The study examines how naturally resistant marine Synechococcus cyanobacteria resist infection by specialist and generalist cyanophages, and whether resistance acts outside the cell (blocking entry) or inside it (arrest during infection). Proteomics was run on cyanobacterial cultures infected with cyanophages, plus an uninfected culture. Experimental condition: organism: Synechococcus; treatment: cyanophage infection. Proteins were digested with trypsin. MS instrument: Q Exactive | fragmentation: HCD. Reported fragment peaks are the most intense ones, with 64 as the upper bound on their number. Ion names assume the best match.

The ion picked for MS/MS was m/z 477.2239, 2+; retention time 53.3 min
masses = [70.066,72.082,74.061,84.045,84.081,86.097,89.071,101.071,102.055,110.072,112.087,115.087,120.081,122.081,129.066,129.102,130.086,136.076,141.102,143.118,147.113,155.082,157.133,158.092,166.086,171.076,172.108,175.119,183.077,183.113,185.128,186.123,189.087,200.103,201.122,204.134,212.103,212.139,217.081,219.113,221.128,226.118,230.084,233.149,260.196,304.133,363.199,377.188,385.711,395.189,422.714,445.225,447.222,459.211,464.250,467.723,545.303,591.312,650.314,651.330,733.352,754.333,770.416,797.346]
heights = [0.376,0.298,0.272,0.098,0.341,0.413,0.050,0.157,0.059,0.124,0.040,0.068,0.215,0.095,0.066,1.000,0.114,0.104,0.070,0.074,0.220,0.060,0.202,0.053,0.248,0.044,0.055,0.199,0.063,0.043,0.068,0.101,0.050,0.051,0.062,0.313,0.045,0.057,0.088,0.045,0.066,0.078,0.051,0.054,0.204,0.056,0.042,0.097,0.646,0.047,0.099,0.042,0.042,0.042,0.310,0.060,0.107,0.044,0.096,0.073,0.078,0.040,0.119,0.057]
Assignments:
70.066 → P immonium
72.082 → V immonium
84.081 → K-NH3 immonium
129.102 → a1+
130.086 → y1-NH3+
136.076 → Y immonium
147.113 → y1+
186.123 → y2-H2O+
204.134 → y2+
304.133 → b2+
445.225 → precursor-CH4SO++
447.222 → y4-NH3+
464.250 → y4+
650.314 → y6+
733.352 → y7-CH4SO+
797.346 → y7+
Putative peptide: (cam)-VM(ox)ADPYGK (probable)
Mods: carbamidomethylation on the N-terminus and oxidation on M2
Calculated mass: 952.4324 Da
Intensity explained: 41%
Bond coverage: 5 of 7
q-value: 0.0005
Order not shown by the fragments: A3-D4, P5-Y6